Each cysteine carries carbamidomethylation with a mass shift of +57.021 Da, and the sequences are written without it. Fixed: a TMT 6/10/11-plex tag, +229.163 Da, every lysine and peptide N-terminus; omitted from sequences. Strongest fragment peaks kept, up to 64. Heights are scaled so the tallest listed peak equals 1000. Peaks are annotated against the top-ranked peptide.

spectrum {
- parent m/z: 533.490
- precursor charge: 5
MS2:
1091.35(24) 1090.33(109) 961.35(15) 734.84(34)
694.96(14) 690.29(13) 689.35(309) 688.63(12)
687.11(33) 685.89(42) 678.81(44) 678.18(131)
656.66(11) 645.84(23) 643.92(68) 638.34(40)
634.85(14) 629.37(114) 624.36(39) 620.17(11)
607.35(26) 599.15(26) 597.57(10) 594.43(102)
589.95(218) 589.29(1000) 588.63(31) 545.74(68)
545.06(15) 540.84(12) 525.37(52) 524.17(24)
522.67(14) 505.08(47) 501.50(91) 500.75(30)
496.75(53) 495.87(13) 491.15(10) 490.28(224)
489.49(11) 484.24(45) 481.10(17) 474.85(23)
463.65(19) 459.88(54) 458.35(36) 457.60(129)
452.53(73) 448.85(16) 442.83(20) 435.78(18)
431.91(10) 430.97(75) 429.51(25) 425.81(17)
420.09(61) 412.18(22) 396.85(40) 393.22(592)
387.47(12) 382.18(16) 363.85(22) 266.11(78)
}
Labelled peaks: 629.37 = y3; 363.85 = y4^2+; 589.29 = y8^2+; 645.84 = y9^2+; 599.15 = b3; 1090.33 = b8; 594.43 = b9^2+; 643.92 = b10^2+; 501.50 = b3-H3PO4; 638.34 = b11-H3PO4^2+; 678.18 = b4-H2O or b11-H2O^2+; 689.35 = y10^2+ or y17^3+; 1091.35 = b8 isotope
Rank 1: STT(ph)PPPAEPVSLPQEPPKPR, possible, 50%; alternatively ST(ph)TPPPAEPVSLPQEPPKPR, unlikely, 30%; alternatively S(ph)TTPPPAEPVSLPQEPPKPR, unlikely, 20%
The peaks do not settle the modification site.
Observed mass: 2662.414 Da

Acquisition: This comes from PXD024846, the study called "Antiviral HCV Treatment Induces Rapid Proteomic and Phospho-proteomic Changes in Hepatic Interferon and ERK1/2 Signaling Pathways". Species of origin: Homo sapiens. Note that the instrument was Orbitrap Fusion. The fragment scans are low resolution (about ±0.5 m/z).